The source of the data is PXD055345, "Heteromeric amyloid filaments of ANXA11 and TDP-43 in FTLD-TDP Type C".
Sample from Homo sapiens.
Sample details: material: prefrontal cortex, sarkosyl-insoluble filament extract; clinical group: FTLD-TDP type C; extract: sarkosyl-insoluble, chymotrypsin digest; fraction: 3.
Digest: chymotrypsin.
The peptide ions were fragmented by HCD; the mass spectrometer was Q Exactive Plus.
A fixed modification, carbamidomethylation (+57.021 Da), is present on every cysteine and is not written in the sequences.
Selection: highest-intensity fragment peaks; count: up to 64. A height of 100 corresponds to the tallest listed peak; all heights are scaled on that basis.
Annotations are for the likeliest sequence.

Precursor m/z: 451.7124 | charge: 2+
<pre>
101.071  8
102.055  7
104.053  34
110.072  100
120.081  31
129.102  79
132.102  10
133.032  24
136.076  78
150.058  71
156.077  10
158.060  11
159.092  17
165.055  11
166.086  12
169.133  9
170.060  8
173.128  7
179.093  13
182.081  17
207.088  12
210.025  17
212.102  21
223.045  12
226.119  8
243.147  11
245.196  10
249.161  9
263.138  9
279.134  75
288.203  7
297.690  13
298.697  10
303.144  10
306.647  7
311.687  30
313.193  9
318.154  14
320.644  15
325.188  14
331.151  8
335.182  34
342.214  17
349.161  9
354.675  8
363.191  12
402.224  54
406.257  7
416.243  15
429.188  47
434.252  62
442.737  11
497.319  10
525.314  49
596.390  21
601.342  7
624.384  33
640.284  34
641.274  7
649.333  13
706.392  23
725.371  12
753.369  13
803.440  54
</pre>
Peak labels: 150.058 y1, 429.188 b3, 640.284 b5, 320.644 b5^2+, 753.369 b6, 725.371 a6, 325.188 internal PNL, 349.161 internal HPN, 101.071 immonium Q, 104.053 immonium M, 110.072 immonium H, 136.076 immonium Y
Proposed sequence: YQHPNLM
Confidence: moderate
Alternative assignments: none found
Precursor neutral mass: 901.410 Da